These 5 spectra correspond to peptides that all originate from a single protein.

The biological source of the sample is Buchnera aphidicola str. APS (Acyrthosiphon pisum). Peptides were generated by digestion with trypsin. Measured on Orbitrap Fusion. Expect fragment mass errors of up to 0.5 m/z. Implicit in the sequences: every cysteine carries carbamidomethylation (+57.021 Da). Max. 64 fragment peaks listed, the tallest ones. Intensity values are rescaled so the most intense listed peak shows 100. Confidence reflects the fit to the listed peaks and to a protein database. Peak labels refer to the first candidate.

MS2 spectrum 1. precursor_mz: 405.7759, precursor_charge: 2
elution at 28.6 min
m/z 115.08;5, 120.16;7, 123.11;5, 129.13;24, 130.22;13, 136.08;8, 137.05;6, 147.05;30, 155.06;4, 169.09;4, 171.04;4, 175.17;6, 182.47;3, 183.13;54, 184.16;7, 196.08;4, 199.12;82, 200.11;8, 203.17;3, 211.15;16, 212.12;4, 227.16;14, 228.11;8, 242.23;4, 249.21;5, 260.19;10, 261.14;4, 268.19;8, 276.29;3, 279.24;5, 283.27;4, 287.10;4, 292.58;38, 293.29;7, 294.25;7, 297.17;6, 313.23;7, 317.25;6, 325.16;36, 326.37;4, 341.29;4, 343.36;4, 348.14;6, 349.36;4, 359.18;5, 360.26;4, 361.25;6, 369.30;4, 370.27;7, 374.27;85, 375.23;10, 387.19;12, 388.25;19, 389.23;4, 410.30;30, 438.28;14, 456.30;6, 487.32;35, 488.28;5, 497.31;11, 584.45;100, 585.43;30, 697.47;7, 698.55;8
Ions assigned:
147.05  y1 +K
260.19  y2 +L
317.25  y3 +G
374.27  y4 +G
487.32  y5 +I
584.45  y6 +P
292.58  y6++
697.47  y7 +L
227.16  b2 +IL
129.13  y1-H2O
242.23  y2-H2O
199.12  a2
375.23  y4 isotope
488.28  y5 isotope
585.43  y6 isotope
Peptide call: ILPIGGLK (confidence 99%)

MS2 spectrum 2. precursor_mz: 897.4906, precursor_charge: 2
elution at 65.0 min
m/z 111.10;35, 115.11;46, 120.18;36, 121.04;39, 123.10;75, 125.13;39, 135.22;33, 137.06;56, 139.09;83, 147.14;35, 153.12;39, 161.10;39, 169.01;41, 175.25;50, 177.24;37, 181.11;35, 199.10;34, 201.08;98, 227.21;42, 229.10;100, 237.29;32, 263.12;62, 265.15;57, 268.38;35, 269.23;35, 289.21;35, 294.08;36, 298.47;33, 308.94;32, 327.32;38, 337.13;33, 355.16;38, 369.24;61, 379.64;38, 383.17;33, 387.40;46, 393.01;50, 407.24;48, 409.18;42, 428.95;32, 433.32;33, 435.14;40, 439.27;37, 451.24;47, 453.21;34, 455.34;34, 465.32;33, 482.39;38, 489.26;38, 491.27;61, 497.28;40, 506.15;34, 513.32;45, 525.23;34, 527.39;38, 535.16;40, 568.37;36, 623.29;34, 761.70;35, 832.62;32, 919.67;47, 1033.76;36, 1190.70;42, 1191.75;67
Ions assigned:
147.14  y1 +K
407.24  y3 +M[+15.9949]L
535.16  y4 +Q
832.62  y7 +AIL
919.67  y8 +S
1190.70  y11 +GTI
229.10  b2 +DL
491.27  b4 +FD
201.08  a2
120.18  imm(F)
Peptide call: DLFDIGTISAILQM[+15.9949]LK (confidence 99%)

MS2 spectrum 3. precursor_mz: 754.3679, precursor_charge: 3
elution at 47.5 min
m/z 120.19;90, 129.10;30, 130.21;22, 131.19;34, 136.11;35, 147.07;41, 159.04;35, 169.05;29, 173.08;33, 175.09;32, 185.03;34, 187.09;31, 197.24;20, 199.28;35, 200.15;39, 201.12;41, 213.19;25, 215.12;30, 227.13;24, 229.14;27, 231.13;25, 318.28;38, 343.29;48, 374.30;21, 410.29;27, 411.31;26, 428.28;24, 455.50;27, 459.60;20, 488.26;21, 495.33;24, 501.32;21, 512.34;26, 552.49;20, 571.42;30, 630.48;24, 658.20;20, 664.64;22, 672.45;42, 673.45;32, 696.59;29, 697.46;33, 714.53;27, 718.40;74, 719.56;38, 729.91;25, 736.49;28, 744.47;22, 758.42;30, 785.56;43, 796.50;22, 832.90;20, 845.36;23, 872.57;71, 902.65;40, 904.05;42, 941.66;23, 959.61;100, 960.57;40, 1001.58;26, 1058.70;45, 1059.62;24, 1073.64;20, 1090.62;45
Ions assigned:
147.07  y1 +K
343.29  y3 +PV
571.42  y5 +NN
672.45  y6 +T
785.56  y7 +L
872.57  y8 +S
959.61  y9 +S
1058.70  y10 +V
1073.64  y22++
173.08  b2 +DG
428.28  b5 +PSA
758.42  b9
1090.62  b12 +CTA
129.10  y1-H2O
941.66  y9-H2O
410.29  b5-H2O
501.32  b11-H2O++
729.91  b16-H2O++
229.14  y2-NH3 or y4++
960.57  y9 isotope
1059.62  y10 isotope
Peptide call: DGPSAGAAMCTAIVSSLTNNPVK (confidence 99%)

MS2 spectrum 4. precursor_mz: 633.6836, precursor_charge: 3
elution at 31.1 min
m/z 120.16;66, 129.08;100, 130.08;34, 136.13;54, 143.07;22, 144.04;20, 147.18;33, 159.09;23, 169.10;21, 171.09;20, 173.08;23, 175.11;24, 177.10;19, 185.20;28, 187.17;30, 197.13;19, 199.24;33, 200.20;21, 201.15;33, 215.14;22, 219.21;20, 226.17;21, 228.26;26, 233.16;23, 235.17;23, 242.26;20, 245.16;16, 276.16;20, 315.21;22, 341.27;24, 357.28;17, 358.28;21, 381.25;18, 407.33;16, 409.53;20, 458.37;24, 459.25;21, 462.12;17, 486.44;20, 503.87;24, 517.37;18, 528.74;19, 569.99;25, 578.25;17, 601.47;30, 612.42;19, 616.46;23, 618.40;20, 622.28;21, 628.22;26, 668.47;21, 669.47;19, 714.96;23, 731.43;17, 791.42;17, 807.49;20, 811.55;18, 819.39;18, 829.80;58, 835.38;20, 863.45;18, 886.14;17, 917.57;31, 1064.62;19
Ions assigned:
175.11  y1 +R
517.37  y4 +VKD
618.40  y5 +T
917.57  y8 +GLE
1064.62  y9 +F
601.47  y10++ +H
829.80  y14++
886.14  y15++ +I
242.26  b2 +KI
835.38  b7
863.45  b15++
120.16  imm(F)
Peptide call: KILDIDHFGLETVKDR (confidence 99%)

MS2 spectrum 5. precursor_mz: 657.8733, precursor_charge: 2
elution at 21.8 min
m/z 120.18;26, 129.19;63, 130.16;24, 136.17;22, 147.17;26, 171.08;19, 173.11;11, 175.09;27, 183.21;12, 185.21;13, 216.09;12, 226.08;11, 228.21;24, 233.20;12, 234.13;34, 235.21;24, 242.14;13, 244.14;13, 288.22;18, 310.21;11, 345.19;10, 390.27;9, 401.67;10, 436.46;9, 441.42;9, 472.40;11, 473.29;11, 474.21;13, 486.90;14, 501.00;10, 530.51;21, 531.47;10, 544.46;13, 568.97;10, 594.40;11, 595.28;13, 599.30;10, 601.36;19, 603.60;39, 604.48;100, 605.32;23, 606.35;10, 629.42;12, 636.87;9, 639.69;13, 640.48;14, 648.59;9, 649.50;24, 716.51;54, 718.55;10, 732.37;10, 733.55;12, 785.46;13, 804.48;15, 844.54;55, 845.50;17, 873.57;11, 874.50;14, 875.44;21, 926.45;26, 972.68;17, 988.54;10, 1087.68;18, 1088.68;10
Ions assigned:
175.09  y1 +R
288.22  y2 +I
530.51  y4 +LE
629.42  y5 +V
716.51  y6 +S
844.54  y7 +Q
972.68  y8 +K
486.90  y8++
1087.68  y9 +D
544.46  y9++
601.36  y10++ +N
228.21  b2 +LN
599.30  b5 +DKQ
785.46  b7 +SV
531.47  y4 isotope
845.50  y7 isotope
1088.68  y9 isotope
Peptide call: LNDKQSVLEIR (confidence 99%)

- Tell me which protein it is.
  Lon protease (lon, P57549).

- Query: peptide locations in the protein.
  DLFDIGTISAILQMLK (67-82), LNDKQSVLEIR (177-187), KILDIDHFGLETVKDR (318-333), DGPSAGAAMCTAIVSSLTNNPVK (676-698), ILPIGGLK (713-720).

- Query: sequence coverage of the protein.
  The peptides cover 74 of the 777 residues, i.e. 10%.